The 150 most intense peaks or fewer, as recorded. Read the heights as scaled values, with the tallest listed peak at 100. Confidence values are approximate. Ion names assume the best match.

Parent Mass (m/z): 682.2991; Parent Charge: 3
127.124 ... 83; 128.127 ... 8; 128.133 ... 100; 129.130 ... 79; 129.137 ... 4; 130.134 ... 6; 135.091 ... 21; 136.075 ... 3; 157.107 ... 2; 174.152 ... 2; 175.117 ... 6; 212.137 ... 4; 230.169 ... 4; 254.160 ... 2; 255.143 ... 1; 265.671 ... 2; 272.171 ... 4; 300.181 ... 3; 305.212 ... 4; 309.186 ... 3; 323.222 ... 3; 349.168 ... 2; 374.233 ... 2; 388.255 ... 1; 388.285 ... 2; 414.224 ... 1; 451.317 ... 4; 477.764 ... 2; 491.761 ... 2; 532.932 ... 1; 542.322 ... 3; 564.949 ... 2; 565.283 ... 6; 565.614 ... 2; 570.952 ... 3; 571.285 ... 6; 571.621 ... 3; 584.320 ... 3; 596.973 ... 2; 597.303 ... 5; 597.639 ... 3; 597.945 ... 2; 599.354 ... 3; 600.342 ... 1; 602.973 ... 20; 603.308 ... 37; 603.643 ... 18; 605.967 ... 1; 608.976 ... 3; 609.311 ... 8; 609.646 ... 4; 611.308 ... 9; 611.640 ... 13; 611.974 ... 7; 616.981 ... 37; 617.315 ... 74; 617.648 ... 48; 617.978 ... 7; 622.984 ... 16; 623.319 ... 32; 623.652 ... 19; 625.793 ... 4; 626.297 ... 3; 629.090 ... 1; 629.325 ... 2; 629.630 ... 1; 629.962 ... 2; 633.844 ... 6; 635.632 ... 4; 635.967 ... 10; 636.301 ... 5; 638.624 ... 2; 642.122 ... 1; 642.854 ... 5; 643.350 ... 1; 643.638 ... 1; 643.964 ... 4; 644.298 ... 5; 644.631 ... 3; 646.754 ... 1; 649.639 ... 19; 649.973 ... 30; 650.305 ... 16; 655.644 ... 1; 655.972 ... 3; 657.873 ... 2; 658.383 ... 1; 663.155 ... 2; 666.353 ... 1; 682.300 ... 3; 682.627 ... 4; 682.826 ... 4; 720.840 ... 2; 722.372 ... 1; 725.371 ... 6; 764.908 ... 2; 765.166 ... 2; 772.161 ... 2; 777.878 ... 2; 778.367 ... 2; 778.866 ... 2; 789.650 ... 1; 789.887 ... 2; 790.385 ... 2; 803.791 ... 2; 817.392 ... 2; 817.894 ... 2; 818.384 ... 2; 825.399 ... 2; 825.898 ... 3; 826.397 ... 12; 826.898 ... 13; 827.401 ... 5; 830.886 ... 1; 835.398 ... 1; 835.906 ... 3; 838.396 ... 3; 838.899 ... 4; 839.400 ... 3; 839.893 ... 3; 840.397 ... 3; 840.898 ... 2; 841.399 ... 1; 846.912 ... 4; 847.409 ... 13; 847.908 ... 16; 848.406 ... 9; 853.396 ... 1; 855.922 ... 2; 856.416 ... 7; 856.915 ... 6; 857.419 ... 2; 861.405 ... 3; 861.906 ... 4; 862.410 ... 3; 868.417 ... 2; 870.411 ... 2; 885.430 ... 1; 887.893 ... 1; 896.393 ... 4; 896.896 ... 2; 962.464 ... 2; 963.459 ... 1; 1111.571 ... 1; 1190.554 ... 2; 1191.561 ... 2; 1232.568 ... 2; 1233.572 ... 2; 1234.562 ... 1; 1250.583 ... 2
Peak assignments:
| m/z | ion |
|---|---|
| 127.12 | tag reporter |
| 128.13 | tag reporter |
| 128.13 | tag reporter |
| 129.13 | tag reporter |
| 129.14 | tag reporter |
| 130.13 | tag reporter |
| 136.08 | immonium Y |
| 157.11 | y(1)-H2O |
| 175.12 | y(1) |
| 254.16 | y(2)-H2O |
| 255.14 | y(2)-NH3 |
| 265.67 | b(2)-H3PO4 2+ |
| 272.17 | y(2) |
| 305.21 | tag ion |
| 349.17 | b(3)-H3PO4 2+ |
| 625.79 | y(9) 2+ |
| 626.30 | y(9) 2+ iso1 |
| 649.64 | precursor-H3PO4 3+ |
| 649.97 | precursor-H3PO4 3+ iso1 |
| 650.31 | precursor-H3PO4 3+ iso2 |
| 682.30 | precursor 3+ |
| 722.37 | y(5) |
| 885.43 | y(6) |
| 1250.58 | y(9) |
Assignment: (+304.21)-S(+79.97)RS(+79.97)PMHYMYRPR
Match confidence: fairly high, 90%
Calculated monoisotopic mass: 2043.8898 Da
Precursor error: -7.0 ppm
Explained intensity: 35%
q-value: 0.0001
Measured neutral mass: 2043.875 Da

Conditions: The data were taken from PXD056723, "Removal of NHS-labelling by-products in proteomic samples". The study's record names Homo sapiens and Bos taurus. The sample: strain: Expi293; material: cell line tryptic peptides; treatment: pooled quench conditions; extract: phosphopeptide enriched (Zr IMAC); pooled channels: Tris, hydroxylamine, methylamine quench. The peptides result from digestion with trypsin. Mass spectrometer Orbitrap Ascend, fragmentation HCD.